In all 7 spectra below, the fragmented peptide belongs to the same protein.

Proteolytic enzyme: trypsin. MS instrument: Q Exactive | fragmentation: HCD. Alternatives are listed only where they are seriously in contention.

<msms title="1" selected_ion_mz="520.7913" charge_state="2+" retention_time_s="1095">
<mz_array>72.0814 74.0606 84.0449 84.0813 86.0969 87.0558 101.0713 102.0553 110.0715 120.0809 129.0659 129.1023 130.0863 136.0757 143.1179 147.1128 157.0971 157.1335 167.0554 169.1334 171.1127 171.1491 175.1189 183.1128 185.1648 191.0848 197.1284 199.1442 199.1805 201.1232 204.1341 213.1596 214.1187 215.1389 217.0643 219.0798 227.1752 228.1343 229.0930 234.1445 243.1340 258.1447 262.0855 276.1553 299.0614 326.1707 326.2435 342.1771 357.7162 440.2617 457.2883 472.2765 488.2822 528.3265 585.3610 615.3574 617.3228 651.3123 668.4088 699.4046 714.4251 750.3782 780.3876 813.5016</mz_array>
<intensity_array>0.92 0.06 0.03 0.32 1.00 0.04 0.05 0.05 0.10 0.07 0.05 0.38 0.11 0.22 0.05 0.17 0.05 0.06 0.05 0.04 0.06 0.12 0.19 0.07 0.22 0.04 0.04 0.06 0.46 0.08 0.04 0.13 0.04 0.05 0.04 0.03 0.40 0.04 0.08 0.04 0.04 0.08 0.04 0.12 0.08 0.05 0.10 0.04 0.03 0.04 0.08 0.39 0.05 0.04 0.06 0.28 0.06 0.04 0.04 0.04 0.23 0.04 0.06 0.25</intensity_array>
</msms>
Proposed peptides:
- AGVNNIPVEK: almost certain, 99%
Annotated peaks:
147.1128 → y1
276.1553 → y2
472.2765 → y4
585.3610 → y5
699.4046 → y6
129.0659 → b2
228.1343 → b3
342.1771 → b4
129.1023 → y1-H2O
130.0863 → y1-NH3
258.1447 → y2-H2O
101.0713 → a2
326.1707 → PVE internal
72.0814 → imm V
84.0449 → imm E-H2O
84.0813 → imm K-NH3
86.0969 → imm L/I
87.0558 → imm N
102.0553 → imm E

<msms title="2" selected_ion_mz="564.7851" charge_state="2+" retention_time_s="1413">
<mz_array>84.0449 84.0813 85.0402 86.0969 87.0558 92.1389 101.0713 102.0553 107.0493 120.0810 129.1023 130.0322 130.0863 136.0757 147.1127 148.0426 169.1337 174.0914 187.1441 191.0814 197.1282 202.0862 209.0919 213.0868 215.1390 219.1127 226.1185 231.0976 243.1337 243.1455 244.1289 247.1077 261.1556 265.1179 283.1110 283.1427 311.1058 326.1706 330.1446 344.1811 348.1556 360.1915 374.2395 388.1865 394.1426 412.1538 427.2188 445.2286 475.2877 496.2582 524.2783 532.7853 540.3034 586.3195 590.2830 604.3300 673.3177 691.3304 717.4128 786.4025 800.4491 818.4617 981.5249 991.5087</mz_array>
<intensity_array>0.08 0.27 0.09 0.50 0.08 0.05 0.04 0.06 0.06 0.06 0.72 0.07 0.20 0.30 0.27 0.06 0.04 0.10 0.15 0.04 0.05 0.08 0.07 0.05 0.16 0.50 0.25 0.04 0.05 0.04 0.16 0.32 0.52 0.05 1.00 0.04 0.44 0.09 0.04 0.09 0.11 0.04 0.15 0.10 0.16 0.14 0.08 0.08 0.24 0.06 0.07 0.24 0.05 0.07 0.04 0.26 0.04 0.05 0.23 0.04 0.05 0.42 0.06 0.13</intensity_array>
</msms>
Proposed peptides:
- M[+15.9949]YTIQ[+0.9840]TLNK: almost certain, 99%
Annotated peaks:
147.1127 → y1
261.1556 → y2
374.2395 → y3
475.2877 → y4
604.3300 → y5
717.4128 → y6
818.4617 → y7
981.5249 → y8
311.1058 → b2
412.1538 → b3
129.1023 → y1-H2O
130.0863 → y1-NH3
243.1455 → y2-H2O
244.1289 → y2-NH3
586.3195 → y5-H2O
800.4491 → y7-H2O
247.1077 → b2-CH4SO
348.1556 → b3-CH4SO
394.1426 → b3-H2O
590.2830 → b5-CH4SO
691.3304 → b6-CH4SO
283.1110 → a2
532.7853 → parent-CH4SO(2+)
187.1441 → TI-CO internal
197.1282 → TI-H2O internal
213.0868 → Q[+0.9840]T-H2O internal
215.1390 → TI internal
231.0976 → Q[+0.9840]T internal
243.1337 → IQ[+0.9840] internal
265.1179 → YT internal
326.1706 → TIQ[+0.9840]-H2O internal
344.1811 → TIQ[+0.9840] internal
445.2286 → TIQ[+0.9840]T internal
84.0813 → imm K-NH3
86.0969 → imm L/I
87.0558 → imm N
136.0757 → imm Y

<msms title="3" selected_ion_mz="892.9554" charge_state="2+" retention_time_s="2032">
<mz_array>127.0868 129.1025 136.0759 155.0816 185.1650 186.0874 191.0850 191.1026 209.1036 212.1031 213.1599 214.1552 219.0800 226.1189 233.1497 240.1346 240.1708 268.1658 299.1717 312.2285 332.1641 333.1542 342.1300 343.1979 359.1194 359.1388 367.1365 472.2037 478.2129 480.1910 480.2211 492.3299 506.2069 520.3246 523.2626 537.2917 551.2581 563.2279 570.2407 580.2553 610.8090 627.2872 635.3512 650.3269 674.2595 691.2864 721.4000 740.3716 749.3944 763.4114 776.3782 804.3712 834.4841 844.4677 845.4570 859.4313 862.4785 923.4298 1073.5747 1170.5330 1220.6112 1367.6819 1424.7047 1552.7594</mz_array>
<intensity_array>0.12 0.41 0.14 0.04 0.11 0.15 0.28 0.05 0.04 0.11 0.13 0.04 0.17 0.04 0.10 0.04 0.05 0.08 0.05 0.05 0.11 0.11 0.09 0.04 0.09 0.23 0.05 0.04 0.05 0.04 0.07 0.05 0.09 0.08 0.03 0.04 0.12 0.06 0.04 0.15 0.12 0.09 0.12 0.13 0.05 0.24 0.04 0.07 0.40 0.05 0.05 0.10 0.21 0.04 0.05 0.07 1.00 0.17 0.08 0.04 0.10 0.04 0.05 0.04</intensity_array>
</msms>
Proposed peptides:
- VIVAHDNIPNM[+15.9949]FGQIT: almost certain, 99%
Annotated peaks:
233.1497 → y2
923.4298 → y8
213.1599 → b2
312.2285 → b3
520.3246 → b5
635.3512 → b6
749.3944 → b7
862.4785 → b8
1073.5747 → b10
537.2917 → b10(2+)
1220.6112 → b11
610.8090 → b11(2+)
1367.6819 → b12
1424.7047 → b13
1552.7594 → b14
343.1979 → y3-H2O
859.4313 → y8-CH4SO
844.4677 → b8-H2O
845.4570 → b8-NH3
185.1650 → a2
492.3299 → a5
721.4000 → a7
834.4841 → a8
299.1717 → GQI internal
333.1542 → FGQ internal
359.1388 → PNM[+15.9949] internal
367.1365 → HDN internal
480.1910 → M[+15.9949]FGQ internal
480.2211 → HDNI internal
506.2069 → PNM[+15.9949]F internal
563.2279 → PNM[+15.9949]FG internal
691.2864 → PNM[+15.9949]FGQ internal

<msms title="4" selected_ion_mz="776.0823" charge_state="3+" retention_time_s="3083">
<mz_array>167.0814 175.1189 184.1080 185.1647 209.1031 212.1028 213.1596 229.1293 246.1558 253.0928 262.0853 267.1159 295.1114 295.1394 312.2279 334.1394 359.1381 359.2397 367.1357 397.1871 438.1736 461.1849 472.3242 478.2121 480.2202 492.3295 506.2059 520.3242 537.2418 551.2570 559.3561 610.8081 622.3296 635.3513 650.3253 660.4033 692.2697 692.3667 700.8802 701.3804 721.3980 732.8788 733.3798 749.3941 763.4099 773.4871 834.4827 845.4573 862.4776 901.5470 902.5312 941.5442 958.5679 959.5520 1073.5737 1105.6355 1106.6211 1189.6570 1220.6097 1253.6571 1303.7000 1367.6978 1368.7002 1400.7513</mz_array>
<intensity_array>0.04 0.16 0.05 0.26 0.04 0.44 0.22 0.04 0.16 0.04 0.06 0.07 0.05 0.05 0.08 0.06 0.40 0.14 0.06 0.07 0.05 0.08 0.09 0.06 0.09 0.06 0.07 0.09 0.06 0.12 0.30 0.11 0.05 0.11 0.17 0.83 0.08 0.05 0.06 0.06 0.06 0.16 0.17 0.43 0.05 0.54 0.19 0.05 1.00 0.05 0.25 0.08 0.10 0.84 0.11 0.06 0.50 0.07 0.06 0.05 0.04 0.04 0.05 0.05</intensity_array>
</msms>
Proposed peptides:
- VIVAHDNIPNM[+15.9949]FGQ[+0.9840]ITSLIAR: almost certain, 98%
Annotated peaks:
175.1189 → y1
246.1558 → y2
359.2397 → y3
472.3242 → y4
559.3561 → y5
660.4033 → y6
773.4871 → y7
902.5312 → y8
959.5520 → y9
1106.6211 → y10
1253.6571 → y11
732.8788 → y13(2+)
213.1596 → b2
312.2279 → b3
520.3242 → b5
635.3513 → b6
749.3941 → b7
862.4776 → b8
1073.5737 → b10
1220.6097 → b11
610.8081 → b11(2+)
229.1293 → y2-NH3
941.5442 → y9-H2O
1189.6570 → y11-CH4SO
1303.7000 → y12-CH4SO
1400.7513 → y13-CH4SO
700.8802 → y13-CH4SO(2+)
845.4573 → b8-NH3
185.1647 → a2
492.3295 → a5
721.3980 → a7
834.4827 → a8
184.1080 → PN-CO internal
209.1031 → AH internal
212.1028 → PN internal
253.0928 → HD internal
262.0853 → NM[+15.9949] internal
267.1159 → M[+15.9949]F-CO internal
295.1114 → M[+15.9949]F internal
334.1394 → FGQ[+0.9840] internal
359.1381 → PNM[+15.9949] internal
367.1357 → HDN internal
438.1736 → AHDN internal
480.2202 → HDNI internal
506.2059 → PNM[+15.9949]F internal
692.2697 → PNM[+15.9949]FGQ[+0.9840] internal
701.3804 → y13-CH4SO(2+) isotope
733.3798 → y13(2+) isotope

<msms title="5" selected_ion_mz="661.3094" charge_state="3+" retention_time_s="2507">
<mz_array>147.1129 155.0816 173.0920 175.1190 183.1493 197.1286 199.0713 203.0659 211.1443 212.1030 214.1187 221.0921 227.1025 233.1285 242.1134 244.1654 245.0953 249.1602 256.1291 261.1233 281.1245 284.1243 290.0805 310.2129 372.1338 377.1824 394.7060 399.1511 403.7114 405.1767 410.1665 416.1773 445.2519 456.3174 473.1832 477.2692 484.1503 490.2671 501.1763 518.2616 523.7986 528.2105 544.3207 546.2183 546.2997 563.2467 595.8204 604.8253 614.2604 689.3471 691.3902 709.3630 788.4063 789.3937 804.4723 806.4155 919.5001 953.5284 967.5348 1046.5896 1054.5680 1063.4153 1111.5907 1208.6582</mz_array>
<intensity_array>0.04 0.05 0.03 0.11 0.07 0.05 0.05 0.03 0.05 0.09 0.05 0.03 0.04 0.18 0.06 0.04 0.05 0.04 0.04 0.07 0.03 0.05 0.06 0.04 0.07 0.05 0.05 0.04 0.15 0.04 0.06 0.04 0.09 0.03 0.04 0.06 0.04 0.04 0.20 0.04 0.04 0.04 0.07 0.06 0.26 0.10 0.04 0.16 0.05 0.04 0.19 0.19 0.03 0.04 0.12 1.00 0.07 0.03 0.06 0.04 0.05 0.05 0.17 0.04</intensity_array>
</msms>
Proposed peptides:
- N[+0.9840]SVNFPNC[+57.0215]ELPYTGNVR: highly likely, 95%
Annotated peaks:
175.1190 → y1
445.2519 → y4
546.2997 → y5
709.3630 → y6
806.4155 → y7
403.7114 → y7(2+)
919.5001 → y8
203.0659 → b2
416.1773 → b4
563.2467 → b5
1063.4153 → b9
788.4063 → y7-H2O
789.3937 → y7-NH3
394.7060 → y7-H2O(2+)
284.1243 → b3-H2O
399.1511 → b4-NH3
546.2183 → b5-NH3
183.1493 → LP-CO internal
211.1443 → LP internal
212.1030 → PN internal
214.1187 → VN internal
233.1285 → PY-CO internal
261.1233 → PY internal
290.0805 → C[+57.0215]E internal
372.1338 → PNC[+57.0215] internal
501.1763 → PNC[+57.0215]E internal
614.2604 → PNC[+57.0215]EL internal

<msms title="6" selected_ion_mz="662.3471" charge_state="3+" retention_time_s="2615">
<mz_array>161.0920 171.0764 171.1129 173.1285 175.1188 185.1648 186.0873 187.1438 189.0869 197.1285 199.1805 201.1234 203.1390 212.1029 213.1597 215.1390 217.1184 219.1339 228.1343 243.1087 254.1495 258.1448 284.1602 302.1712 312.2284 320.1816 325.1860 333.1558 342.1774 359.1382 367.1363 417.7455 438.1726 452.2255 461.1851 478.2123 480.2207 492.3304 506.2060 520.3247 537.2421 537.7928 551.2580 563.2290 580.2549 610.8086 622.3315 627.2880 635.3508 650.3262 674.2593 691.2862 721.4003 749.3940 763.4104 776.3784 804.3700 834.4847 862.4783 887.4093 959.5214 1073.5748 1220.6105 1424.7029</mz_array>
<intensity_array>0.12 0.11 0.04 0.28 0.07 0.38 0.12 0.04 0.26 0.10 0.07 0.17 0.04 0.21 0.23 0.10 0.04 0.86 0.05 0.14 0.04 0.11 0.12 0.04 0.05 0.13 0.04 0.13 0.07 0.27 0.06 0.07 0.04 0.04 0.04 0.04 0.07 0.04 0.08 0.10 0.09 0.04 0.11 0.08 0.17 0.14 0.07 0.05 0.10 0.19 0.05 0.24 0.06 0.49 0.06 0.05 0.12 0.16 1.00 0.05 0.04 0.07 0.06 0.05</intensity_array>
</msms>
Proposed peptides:
- VIVAHDNIPNM[+15.9949]FGQITSL: almost certain, 99%
Annotated peaks:
219.1339 → y2
320.1816 → y3
213.1597 → b2
312.2284 → b3
520.3247 → b5
635.3508 → b6
749.3940 → b7
862.4783 → b8
1073.5748 → b10
1220.6105 → b11
610.8086 → b11(2+)
1424.7029 → b13
201.1234 → y2-H2O
302.1712 → y3-H2O
185.1648 → a2
492.3304 → a5
721.4003 → a7
834.4847 → a8
161.0920 → TS-CO internal
171.0764 → TS-H2O internal
171.1129 → VA internal
186.0873 → GQ internal
187.1438 → IT-CO internal
189.0869 → TS internal
197.1285 → IT-H2O internal
212.1029 → PN internal
215.1390 → IT internal
228.1343 → NI internal
325.1860 → NIP internal
333.1558 → FGQ internal
359.1382 → PNM[+15.9949] internal
367.1363 → HDN internal
438.1726 → AHDN internal
480.2207 → HDNI internal
506.2060 → PNM[+15.9949]F internal
563.2290 → PNM[+15.9949]FG internal
691.2862 → PNM[+15.9949]FGQ internal

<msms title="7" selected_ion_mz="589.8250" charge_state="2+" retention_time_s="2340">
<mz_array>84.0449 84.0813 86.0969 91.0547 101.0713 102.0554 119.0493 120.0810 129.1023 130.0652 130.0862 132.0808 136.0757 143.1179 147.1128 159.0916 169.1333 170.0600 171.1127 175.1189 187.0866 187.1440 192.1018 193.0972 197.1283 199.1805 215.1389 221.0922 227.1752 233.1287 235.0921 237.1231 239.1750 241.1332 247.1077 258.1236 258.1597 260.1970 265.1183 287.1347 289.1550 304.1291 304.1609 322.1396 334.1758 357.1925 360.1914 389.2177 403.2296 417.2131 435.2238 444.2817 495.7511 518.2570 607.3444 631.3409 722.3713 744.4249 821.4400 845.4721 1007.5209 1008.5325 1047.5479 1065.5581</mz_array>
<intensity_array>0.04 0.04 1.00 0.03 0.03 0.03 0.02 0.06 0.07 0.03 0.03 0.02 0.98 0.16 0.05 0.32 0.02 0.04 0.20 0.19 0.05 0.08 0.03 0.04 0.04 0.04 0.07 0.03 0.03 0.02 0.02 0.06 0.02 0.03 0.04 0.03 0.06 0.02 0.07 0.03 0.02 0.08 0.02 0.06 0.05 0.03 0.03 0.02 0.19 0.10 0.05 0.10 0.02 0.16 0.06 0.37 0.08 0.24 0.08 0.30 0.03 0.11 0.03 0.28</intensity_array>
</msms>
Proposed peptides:
- IGYTILN[+0.9840]VER: almost certain, 99%
Annotated peaks:
175.1189 → y1
304.1609 → y2
403.2296 → y3
518.2570 → y4
631.3409 → y5
744.4249 → y6
845.4721 → y7
1008.5325 → y8
1065.5581 → y9
171.1127 → b2
334.1758 → b3
435.2238 → b4
287.1347 → y2-NH3
1047.5479 → y9-H2O
417.2131 → b4-H2O
143.1179 → a2
187.1440 → TI-CO internal
193.0972 → GY-CO internal
197.1283 → TI-H2O internal
199.1805 → IL-CO internal
215.1389 → TI internal
221.0922 → GY internal
227.1752 → IL internal
237.1231 → YT-CO internal
247.1077 → YT-H2O internal
265.1183 → YT internal
304.1291 → GYT-H2O internal
322.1396 → GYT internal
84.0449 → imm E-H2O
86.0969 → imm L/I
102.0554 → imm E
136.0757 → imm Y

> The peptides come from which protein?
D-3-phosphoglycerate dehydrogenase (Cthe_3035, A3DJV2, Acetivibrio thermocellus).

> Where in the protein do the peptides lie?
MYTIQTLNK (1-9), AGVNNIPVEK (59-68), NSVNFPNCELPYTGNVR (303-319), VIVAHDNIPNMFGQIT (320-335), VIVAHDNIPNMFGQITSL (320-337), VIVAHDNIPNMFGQITSLIAR (320-340), IGYTILNVER (356-365).

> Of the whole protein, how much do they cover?
The sequence coverage is 67 of 391 residues, equal to 17%.